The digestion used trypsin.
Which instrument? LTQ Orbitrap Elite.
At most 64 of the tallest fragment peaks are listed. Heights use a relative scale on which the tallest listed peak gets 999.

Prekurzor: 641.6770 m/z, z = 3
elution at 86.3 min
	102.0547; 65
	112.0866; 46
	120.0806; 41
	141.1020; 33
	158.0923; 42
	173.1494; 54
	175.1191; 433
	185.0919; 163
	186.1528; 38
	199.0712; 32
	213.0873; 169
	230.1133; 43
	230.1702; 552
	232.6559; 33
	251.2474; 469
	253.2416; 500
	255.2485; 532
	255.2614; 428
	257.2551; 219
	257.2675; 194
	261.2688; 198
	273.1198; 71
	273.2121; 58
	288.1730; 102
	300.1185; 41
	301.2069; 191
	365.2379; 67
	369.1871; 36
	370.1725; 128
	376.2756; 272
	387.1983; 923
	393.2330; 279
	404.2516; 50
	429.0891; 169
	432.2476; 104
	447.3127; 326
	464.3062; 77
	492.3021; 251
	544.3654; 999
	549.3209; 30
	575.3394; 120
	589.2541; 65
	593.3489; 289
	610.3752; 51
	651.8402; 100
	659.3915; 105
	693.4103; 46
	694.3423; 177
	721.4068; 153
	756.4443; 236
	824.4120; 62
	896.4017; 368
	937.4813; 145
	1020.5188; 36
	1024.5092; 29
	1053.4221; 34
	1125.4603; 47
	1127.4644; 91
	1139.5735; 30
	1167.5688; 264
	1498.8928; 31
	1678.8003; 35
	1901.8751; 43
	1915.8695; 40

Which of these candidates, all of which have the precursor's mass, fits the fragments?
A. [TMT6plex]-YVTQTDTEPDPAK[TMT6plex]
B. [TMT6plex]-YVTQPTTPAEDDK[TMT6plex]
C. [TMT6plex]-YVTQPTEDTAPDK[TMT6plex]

Pick A, [TMT6plex]-YVTQTDTEPDPAK[TMT6plex].

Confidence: almost certain, 99%
Peak labels:
* 376.2756 = y1 +K[TMT6plex]
* 447.3127 = y2 +A
* 544.3654 = y3 +P
* 659.3915 = y4 +D
* 756.4443 = y5 +P
* 393.2330 = b1 +[TMT6plex]-Y
* 492.3021 = b2 +V
* 593.3489 = b3 +T
* 721.4068 = b4 +Q
* 937.4813 = b6 +TD
* 1167.5688 = b8 +TE
* 575.3394 = b3-H2O
* 1020.5188 = b7-H2O
* 365.2379 = a1
* 464.3062 = a2
* 693.4103 = a4
* 1139.5735 = a8
* 102.0547 = imm. E
* 230.1702 = tag ion
Further peaks fit a co-eluting peptide: [TMT6plex]-AMFDSDPDR (2+), giving y1 175.1191, y3 387.1983, b2 432.2476, y5 589.2541, b4 694.3423, b6 896.4017